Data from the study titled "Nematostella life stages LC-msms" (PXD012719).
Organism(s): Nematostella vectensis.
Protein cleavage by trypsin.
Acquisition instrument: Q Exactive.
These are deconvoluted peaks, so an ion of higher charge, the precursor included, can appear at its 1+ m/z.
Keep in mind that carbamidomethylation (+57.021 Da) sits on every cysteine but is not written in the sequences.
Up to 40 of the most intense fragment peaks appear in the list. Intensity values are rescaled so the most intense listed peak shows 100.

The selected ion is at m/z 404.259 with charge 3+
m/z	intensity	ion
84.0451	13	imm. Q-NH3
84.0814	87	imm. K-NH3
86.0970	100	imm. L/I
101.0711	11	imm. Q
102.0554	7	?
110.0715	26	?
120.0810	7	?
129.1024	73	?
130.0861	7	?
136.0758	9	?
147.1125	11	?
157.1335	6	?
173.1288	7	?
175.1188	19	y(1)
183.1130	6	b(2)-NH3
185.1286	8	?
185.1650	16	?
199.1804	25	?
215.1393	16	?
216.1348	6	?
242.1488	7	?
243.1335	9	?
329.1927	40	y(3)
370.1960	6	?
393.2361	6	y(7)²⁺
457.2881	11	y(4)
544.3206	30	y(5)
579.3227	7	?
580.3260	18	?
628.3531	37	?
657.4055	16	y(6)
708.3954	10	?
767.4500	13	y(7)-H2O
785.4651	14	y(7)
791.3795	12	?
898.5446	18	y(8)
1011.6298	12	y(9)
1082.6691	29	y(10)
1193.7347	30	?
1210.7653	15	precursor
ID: KALIQLSKPGR
Posterior probability: 99%
Other contenders: none
Modified residues: none; Theoretical neutral mass: 1209.7557 Da; Intensity explained: 55%; Bonds covered: 9 of 10; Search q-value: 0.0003; Protein: Uncharacterized protein (NEMVEDRAFT_v1g242245, A7S1R9); Species: Nematostella vectensis